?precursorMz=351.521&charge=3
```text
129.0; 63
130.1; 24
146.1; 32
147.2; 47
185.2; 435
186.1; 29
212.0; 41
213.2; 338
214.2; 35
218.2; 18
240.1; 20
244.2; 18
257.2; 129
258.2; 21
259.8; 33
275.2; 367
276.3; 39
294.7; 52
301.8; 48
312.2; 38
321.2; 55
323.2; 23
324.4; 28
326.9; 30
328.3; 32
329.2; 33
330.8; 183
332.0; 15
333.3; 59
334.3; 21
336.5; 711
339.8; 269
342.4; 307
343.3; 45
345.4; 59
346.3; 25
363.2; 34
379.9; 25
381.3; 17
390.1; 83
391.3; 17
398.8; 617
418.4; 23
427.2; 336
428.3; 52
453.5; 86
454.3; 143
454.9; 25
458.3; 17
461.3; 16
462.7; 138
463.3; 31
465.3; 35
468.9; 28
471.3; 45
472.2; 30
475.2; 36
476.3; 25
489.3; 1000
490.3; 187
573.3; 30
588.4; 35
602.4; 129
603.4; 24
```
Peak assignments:
147.2: y1+ +K
275.2: y3+ +GA
475.2: y5+ +EA
588.4: y6+ +I
398.8: y8++ +AH
462.7: y9++ +Q
257.2: b2+ +[Carbamidomethyl]-AQ
465.3: b4+ +AH
453.5: b9++ or y9-H2O++
Proposed peptides:
1. [Carbamidomethyl]-AQAHIEAGAK 0.80
Precursor neutral mass: 1051.541 Da

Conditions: Sampled organism(s): Staphylococcus aureus subsp. aureus str. Newman. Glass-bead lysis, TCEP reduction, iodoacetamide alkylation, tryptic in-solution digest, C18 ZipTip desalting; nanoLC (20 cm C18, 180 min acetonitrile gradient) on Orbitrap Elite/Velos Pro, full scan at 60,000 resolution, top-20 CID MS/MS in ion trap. Protein cleavage by trypsin. Fragmentation mode: CID. Fragment tolerance: 0.5 m/z.